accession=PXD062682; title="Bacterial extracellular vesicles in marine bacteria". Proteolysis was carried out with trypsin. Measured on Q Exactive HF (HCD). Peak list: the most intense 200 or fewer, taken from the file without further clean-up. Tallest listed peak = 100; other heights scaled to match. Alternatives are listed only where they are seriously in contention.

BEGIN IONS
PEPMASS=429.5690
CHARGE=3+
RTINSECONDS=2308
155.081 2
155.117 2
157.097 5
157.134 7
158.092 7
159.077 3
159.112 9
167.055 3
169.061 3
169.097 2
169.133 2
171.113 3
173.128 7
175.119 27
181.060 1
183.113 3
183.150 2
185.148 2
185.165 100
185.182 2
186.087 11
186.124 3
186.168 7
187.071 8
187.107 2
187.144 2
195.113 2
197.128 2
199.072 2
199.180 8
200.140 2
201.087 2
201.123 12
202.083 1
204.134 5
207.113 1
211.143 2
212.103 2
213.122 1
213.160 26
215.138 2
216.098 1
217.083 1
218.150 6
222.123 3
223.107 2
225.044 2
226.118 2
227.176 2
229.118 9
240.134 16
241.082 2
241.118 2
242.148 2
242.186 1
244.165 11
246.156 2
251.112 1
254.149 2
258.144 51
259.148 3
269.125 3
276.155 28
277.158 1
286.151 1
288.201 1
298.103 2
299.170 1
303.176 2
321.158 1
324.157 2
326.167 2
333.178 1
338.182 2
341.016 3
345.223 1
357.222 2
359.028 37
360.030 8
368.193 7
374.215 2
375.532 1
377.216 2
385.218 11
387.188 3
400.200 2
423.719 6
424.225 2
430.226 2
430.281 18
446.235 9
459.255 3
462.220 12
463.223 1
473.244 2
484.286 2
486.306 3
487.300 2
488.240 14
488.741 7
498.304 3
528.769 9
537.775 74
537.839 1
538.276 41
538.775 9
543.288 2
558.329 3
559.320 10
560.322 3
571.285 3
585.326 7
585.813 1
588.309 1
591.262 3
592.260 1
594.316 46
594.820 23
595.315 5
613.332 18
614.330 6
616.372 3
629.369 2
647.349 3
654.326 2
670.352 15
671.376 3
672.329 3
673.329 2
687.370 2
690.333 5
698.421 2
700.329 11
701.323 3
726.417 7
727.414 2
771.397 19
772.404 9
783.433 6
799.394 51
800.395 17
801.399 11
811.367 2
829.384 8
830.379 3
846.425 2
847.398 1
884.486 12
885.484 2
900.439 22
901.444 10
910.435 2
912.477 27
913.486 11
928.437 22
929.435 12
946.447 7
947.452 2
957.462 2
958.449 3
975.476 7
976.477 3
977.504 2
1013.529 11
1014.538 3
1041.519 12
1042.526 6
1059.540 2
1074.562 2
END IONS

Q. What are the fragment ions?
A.
- 276.155: y(2)
- 462.220: y(4)
- 591.262: y(5)
- 690.333: y(6)
- 846.425: y(7)
- 423.719: y(7)^2+
- 975.476: y(8)
- 488.240: y(8)^2+
- 537.775: y(9)^2+
- 594.316: y(10)^2+
- 213.160: b(2)
- 258.144: y(2)-18
- 387.188: y(3)-18
- 957.462: y(8)-18
- 958.449: y(8)-17
- 528.769: y(9)-18^2+
- 185.165: a(2)
- 159.077: int. EG-28
- 169.061: int. EG-18
- 187.071: int. EG
- 201.123: int. VE-28
- 229.118: int. VE
- 286.151: int. ER
- 385.218: int. VER
- 484.286: int. VERV
- 498.304: int. LVER
- 259.148: y(2)-18 M+1
- 277.158: y(2) M+1
- 463.223: y(4) M+1
- 488.741: y(8)^2+ M+1
- 538.276: y(9)^2+ M+1
- 538.775: y(9)^2+ M+2
- 592.260: y(5) M+1
- 594.820: y(10)^2+ M+1
- 976.477: y(8) M+1

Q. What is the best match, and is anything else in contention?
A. VLVERVEGEEK
Estimated probability: 0.99